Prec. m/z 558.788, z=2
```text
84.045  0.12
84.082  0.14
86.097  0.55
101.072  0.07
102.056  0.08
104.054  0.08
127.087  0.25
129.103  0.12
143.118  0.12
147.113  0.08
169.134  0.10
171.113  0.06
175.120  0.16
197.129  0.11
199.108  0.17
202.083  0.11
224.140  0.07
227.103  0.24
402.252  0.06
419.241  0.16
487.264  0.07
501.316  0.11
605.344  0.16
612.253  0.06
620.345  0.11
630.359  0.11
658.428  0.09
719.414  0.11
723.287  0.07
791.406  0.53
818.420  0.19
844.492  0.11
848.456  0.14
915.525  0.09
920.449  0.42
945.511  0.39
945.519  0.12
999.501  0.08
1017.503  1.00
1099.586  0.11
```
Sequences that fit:
1) VPEGESVPFR	0.99
Modifications: none; Chemical formula: C50H77N13O16; Theoretical neutral mass: 1115.5611 Da; Cleavages seen: 6 of 9; Protein's organism: Enterobacter cloacae; Precursor neutral mass: 1115.561 Da; Residues the ladder does not order: G4-E5, S6-V7, P8-F9
Identified fragments: imm. E-H2O = 84.045; imm. E = 102.056; a2 = 169.134; y1 = 175.120; b2 = 197.129; y3 = 419.241; y5 = 605.344; y7 = 791.406; y8 = 920.449; y9-H2O = 999.501; y9 = 1017.503

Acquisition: The analysed material came from Enterobacter cloacae. Cleavage enzyme: trypsin. Instrument of acquisition: Q Exactive Plus. Charge deconvolution was applied to those fragments whose charge was readable.